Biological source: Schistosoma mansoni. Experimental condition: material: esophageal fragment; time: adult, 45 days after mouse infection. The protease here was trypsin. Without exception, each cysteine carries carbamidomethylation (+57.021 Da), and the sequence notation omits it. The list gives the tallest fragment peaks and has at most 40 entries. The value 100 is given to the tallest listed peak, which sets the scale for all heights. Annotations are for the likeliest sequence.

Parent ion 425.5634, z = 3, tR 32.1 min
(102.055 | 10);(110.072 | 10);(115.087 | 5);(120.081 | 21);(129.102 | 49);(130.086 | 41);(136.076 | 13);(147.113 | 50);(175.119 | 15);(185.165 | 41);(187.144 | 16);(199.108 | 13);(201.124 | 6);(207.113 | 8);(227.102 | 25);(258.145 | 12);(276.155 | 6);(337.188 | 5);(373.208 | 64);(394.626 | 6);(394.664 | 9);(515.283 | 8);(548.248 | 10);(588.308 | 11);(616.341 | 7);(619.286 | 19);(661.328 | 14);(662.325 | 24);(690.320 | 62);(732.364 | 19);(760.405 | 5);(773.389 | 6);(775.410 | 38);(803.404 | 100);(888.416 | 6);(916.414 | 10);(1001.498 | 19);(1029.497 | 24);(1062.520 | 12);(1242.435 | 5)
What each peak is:
ion	m/z
y(3)+	373.208
y(1)+	147.113
y(1)-H2O+	129.102
a(2)+	185.165
y(1)-NH3+	130.086
Imm-F	120.081
y(5)++	258.145
y(9)+	1062.520
y(10)++	588.308
int. DRFE	548.248
Imm-E	102.055
y(5)+	515.283
y(7)-H2O+	773.389
y(2)+	276.155
b(6)+	760.405
Shortlist:
1. VLDRFEAAPEK | 99%
Formula: C57H91N15O18 | Calculated monoisotopic mass: 1273.6667 Da | Precursor mass error: +1.3 ppm | Cleavages seen: 6 of 10 | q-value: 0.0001 | Order taken from the database: D3-E6